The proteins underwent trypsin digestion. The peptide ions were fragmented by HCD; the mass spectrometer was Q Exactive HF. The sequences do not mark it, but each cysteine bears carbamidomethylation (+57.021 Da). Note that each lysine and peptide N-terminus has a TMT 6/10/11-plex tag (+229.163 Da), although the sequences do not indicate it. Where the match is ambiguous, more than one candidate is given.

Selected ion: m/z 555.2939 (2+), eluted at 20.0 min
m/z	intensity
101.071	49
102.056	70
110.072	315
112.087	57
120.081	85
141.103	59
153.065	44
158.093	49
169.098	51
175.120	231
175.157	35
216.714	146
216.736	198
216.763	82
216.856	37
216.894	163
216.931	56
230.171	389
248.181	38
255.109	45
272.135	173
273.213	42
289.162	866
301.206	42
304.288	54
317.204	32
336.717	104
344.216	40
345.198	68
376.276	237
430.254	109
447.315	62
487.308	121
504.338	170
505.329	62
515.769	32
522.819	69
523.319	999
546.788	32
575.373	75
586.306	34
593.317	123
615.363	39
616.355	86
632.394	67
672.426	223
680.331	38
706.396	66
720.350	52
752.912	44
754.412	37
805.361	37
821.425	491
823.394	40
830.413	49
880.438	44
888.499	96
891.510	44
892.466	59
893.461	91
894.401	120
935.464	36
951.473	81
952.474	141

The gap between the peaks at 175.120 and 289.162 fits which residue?
Taking the difference yields 114.042, in agreement with asparagine (N), residue mass 114.043.

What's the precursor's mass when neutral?
That works out to 1108.573 Da: (m/z − 1.00728) × 2.

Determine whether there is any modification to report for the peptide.
Yes. What should be reported: deamidation on N5.

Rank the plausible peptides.
AEYLN[+0.9840]NR, probability 0.99

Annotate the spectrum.
y1	175.120
y2	289.162
y5	680.331
b1	301.206
b2	430.254
b3	593.317
b4	706.396
b5	821.425
b6	935.464
y1-NH3	158.093
y2-NH3	272.135
a1	273.213
precursor-NH3++	546.788
immonium E	102.056
immonium R-NH3	112.087
tag ion	230.171

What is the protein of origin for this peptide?
Plasminogen (Plg, Q01177), residues 734 to 740.

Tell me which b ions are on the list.
b1, b2, b3, b4, b5 and b6.

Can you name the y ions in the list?
y1, y2 and y5.